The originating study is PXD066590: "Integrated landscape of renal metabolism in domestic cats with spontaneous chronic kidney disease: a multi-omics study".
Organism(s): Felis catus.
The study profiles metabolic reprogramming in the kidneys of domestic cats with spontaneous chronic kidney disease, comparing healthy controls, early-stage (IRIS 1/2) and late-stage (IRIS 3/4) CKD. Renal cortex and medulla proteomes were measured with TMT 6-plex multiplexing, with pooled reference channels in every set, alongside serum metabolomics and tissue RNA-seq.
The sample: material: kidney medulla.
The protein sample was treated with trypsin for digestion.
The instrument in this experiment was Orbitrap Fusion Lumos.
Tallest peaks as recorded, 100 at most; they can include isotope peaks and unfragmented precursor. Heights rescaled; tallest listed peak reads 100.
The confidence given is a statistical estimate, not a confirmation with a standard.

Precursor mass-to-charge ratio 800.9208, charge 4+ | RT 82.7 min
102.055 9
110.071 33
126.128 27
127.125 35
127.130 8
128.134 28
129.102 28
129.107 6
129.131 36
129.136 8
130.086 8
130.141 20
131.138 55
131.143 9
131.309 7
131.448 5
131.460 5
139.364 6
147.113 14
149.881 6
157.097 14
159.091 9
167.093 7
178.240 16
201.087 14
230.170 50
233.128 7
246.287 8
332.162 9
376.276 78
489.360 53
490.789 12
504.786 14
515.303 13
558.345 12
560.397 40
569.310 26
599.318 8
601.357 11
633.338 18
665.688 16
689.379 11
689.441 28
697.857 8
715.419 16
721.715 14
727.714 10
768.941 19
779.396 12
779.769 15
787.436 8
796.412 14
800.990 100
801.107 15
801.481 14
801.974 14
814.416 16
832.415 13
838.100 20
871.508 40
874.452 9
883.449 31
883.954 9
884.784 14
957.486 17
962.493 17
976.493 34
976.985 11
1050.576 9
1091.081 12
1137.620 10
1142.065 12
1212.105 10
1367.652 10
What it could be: {"GVEVTVGHEQEEGGK[TMT6plex]WPYAGTAEAIK[TMT6plex]": "very likely, 90%"}
Chemical formula: C137[13C]8H224N34[15N]2O45
Precursor mass error: -0.5 ppm
Bond coverage: 8 of 25
Protein match: ES1 protein homolog, mitochondrial (A0ABI7YWJ1)
Measured neutral mass: 3199.654 Da
Peak labels:
| m/z | ion |
|---|---|
| 376.276 | y1 |
| 489.360 | y2 |
| 560.397 | y3 |
| 689.441 | y4 |
| 157.097 | b2 |
| 883.449 | b15(2+) |
| 976.493 | b16(2+) |
| 1142.065 | b19(2+) |
| 874.452 | b15-H2O(2+) |
| 1212.105 | b21-H2O(2+) |
| 796.412 | p-H2O(4+) |
| 201.087 | int AE |
| 332.162 | int PYA |
| 102.055 | imm. E |
| 110.071 | imm. H |
| 159.091 | imm. W |
| 230.170 | intact tag |
| 126.128 | reporter ion |
| 127.125 | reporter ion |
| 127.130 | reporter ion |
| 128.134 | reporter ion |
| 129.131 | reporter ion |
| 129.136 | reporter ion |
| 130.141 | reporter ion |
| 131.138 | reporter ion |
| 131.143 | reporter ion |
| 883.954 | b15(2+) isotope |